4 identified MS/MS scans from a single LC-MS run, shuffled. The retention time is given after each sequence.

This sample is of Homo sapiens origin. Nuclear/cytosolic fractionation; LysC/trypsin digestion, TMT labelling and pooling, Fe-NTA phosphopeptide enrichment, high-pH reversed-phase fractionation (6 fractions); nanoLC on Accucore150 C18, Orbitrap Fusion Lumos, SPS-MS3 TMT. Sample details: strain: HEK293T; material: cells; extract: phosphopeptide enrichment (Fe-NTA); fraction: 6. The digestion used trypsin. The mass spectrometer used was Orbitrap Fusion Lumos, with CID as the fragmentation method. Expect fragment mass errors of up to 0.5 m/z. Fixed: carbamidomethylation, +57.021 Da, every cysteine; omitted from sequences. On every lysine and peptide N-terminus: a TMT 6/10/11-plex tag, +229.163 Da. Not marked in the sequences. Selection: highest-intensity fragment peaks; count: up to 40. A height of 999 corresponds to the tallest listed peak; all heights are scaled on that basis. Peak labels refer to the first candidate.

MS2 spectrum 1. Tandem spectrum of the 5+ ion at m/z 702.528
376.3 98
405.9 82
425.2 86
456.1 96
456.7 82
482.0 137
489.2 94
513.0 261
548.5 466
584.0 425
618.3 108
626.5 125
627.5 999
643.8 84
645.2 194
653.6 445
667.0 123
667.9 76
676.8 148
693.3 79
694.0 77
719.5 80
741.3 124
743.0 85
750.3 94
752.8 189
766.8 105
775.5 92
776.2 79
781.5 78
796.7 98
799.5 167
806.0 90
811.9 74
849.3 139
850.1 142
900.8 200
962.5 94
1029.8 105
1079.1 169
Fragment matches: 627.5 is y10++; 548.5 is y8++; 584.0 is y9++; 513.0 is y7++; 900.8 is b14-H3PO4++; 1079.1 is b16++; 849.3 is b6; 626.5 is y3; 1029.8 is b16-H3PO4++; 376.3 is y1; 962.5 is b7; 489.2 is y2; 750.3 is b5; 806.0 is y13++; 405.9 is y5++; 811.9 is y19+++
Candidate: SQASM(+15.99)VINS(+79.97)DT(+79.97)DDEEEVSAALTLAHLK (probable)
Retention time: 96.9 min

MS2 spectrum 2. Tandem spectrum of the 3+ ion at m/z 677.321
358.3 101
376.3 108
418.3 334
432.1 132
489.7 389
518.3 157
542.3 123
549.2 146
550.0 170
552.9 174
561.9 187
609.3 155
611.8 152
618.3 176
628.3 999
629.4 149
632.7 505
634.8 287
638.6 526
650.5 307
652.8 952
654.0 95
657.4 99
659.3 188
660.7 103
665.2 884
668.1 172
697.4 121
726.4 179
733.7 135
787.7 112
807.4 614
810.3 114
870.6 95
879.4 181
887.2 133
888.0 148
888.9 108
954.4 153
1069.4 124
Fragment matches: 628.3 is y5; 652.8 is y11++ or b11-H3PO4++; 489.7 is b7++; 418.3 is y3; 561.9 is b9++; 879.4 is b15-H3PO4++; 726.4 is b5; 618.3 is b10++; 609.3 is b10-H2O++; 954.4 is y9-H3PO4; 629.4 is y5 M+1; 542.3 is b3; 697.4 is y6-H3PO4; 810.3 is y7-H3PO4; 358.3 is b1
Candidate: QPSPSHDGSLS(+79.97)PLQDR (probable)
Retention time: 18.2 min

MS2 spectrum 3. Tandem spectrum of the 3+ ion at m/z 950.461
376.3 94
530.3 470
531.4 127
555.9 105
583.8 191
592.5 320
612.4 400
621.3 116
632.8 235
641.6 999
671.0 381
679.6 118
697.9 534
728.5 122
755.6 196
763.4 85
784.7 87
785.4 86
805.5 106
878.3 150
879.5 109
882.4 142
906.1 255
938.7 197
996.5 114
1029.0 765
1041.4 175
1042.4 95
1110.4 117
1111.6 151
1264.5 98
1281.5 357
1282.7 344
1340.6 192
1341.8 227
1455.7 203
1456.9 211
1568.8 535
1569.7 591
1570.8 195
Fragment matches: 641.6 is y10++; 1569.7 is b12 M+1; 1568.8 is b12; 697.9 is y11++; 530.3 is y3; 671.0 is b10++; 1281.5 is y10; 1282.7 is y10 M+1; 592.5 is y10-H3PO4++; 1455.7 is b11; 755.6 is y12++; 1340.6 is b10; 1041.4 is b7; 1111.6 is b19-H3PO4++; 878.3 is b6; 882.4 is y6; 531.4 is y3 M+1; 728.5 is b11++; 679.6 is b11-H3PO4++; 1110.4 is b8-H2O; 621.3 is b9++; 996.5 is y7; 879.5 is b6 M+1; 1264.5 is y10-NH3; 1042.4 is b7 M+1; 376.3 is y1; 785.4 is b12++; 763.4 is b5
Candidate: VGS(+79.97)PLDYSLVDLPSTNGQS(+79.97)PGK (probable) / VGSPLDY(+79.97)SLVDLPSTNGQS(+79.97)PGK (outside chance)
The peaks do not settle the modification site.
Retention time: 92.5 min

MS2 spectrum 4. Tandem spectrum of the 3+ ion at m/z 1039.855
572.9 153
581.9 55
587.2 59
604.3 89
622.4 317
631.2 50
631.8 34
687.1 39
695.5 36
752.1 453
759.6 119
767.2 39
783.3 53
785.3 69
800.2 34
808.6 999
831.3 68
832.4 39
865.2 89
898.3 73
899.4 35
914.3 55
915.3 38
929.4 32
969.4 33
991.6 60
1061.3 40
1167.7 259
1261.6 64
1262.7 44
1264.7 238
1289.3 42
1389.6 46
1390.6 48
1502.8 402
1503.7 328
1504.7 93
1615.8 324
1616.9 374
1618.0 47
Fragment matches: 808.6 is y12++; 752.1 is b11++; 1502.8 is b11; 1616.9 is y12 M+1; 1503.7 is b11 M+1; 1615.8 is y12; 572.9 is b8-H2O++; 759.6 is y12-H3PO4++ or y11++; 865.2 is y13++; 604.3 is y3; 785.3 is y4; 1261.6 is b9; 587.2 is b3; 783.3 is b5; 1390.6 is b10 M+1; 1389.6 is b10; 1262.7 is b9 M+1; 969.4 is y6
Candidate: NENPVDYTVQIPPSTTYAIT(+79.97)PMK (secure)
Retention time: 88.4 min